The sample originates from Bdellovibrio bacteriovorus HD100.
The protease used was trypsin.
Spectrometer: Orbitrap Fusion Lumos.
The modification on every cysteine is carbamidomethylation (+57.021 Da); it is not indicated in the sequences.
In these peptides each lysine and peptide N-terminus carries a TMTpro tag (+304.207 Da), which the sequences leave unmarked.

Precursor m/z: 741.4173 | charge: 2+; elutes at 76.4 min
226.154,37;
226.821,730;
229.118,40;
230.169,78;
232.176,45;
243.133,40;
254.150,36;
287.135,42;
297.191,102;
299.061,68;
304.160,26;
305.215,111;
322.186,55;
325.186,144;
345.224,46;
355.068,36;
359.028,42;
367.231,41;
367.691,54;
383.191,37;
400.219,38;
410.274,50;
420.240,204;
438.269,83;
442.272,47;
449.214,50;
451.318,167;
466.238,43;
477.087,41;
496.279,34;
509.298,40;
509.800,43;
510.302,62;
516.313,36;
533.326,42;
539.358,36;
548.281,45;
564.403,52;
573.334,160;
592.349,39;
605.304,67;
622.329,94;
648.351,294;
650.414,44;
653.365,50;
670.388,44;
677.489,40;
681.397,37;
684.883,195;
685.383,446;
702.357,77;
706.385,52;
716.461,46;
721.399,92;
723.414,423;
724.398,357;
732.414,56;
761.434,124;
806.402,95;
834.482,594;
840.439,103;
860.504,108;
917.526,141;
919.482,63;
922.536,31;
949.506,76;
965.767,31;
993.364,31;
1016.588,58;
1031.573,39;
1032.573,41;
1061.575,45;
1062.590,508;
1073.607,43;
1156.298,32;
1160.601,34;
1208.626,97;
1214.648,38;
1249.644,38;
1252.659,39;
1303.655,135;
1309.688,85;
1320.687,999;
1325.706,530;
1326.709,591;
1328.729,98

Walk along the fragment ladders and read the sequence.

The precursor's neutral mass is 1480.820 Da, given m/z 741.4173 and charge 2+.

From a start of water plus a proton (19.018), the y ions read from the C-terminal end:
y2 322.186: +303.168 = a gap that may be F + R (this step gives no order)
y4 466.238: +144.052 = a gap that may be G + S (this step gives no order)
y(n) 622.329: +156.091 = a gap that may be R, or G + V (this step gives no order)
y(n) 721.399: +99.070 = V
y(n) 834.482: +113.083 = L/I
y(n) 949.506: +115.024 = D
y(n) 1062.590: +113.084 = L/I
Mass difference, last y ion to MH+: 419.24 = D with the terminal +304.21

b series, N-terminal residue first, counted from a proton (1.007):
b1 420.240: +419.233 = D with the terminal +304.21
b2 533.326: +113.086 = L/I
b3 648.351: +115.025 = D
b4 761.434: +113.083 = L/I
b5 860.504: +99.070 = V
b6 917.526: +57.022 = G
b7 1016.588: +99.062 = V
b8 1073.607: +57.019 = G
Remaining mass between the last b ion and MH+ - H2O: 390.21 = an unresolved gap

Across the two ladders, b 1073.607 to the complement of y 322.186: 87.04 = S

That gives DLDLVGVGS{303.168}; these steps do not settle the rest. Any L could be I.

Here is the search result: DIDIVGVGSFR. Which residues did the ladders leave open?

The gap of 303.168 is FR, calculated 303.170.
Peptide mass: 1480.821 Da (calculated).

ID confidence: 99%
Ions assigned: cleaved tag at 305.215, y2 at 322.186, b1 at 420.240, y4-NH3 at 449.214, y4 at 466.238, b2 at 533.326, y5-NH3 at 548.281, y6-NH3 at 605.304, y6 at 622.329, b3 at 648.351, y7 at 721.399, prec-H2O²⁺ at 732.414, b4 at 761.434, y8 at 834.482, b5 at 860.504, b6 at 917.526, y9 at 949.506, b7 at 1016.588, y10 at 1062.590, b8 at 1073.607